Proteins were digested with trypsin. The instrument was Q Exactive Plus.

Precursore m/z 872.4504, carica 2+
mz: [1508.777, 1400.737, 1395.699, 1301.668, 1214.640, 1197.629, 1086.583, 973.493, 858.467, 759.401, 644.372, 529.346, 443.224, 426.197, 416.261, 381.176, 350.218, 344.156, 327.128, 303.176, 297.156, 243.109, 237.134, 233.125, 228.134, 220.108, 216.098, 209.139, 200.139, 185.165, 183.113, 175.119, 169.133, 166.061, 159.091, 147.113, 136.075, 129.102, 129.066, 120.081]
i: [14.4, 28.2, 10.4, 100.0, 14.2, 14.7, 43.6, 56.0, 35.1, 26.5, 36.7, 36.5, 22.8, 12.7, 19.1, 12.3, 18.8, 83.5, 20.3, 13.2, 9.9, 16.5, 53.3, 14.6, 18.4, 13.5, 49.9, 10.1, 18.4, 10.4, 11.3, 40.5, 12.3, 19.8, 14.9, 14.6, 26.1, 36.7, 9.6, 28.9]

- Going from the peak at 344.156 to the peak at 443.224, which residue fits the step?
  Delta = 99.068; match: valine (V) (residue mass 99.068).

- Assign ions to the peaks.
  175.119 = y1 +R; 303.176 = y2 +Q; 416.261 = y3 +L; 529.346 = y4 +I; 644.372 = y5 +D; 759.401 = y6 +D; 858.467 = y7 +V; 973.493 = y8 +D; 1086.583 = y9 +L; 1214.640 = y10 +Q; 1301.668 = y11 +S; 1400.737 = y12 +V; 216.098 = b2 +TN; 344.156 = b3 +Q; 443.224 = b4 +V; 327.128 = b3-17; 426.197 = b4-17; 200.139 = internal QV-28; 228.134 = internal QV; 243.109 = internal NQ

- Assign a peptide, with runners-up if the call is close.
  TNQVSQLDVDDILQR
Conf.: 0.99

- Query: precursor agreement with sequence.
  The calculated value is m/z 872.4472, and the resulting error is +3.6 ppm.

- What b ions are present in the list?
  b2, b3 and b4.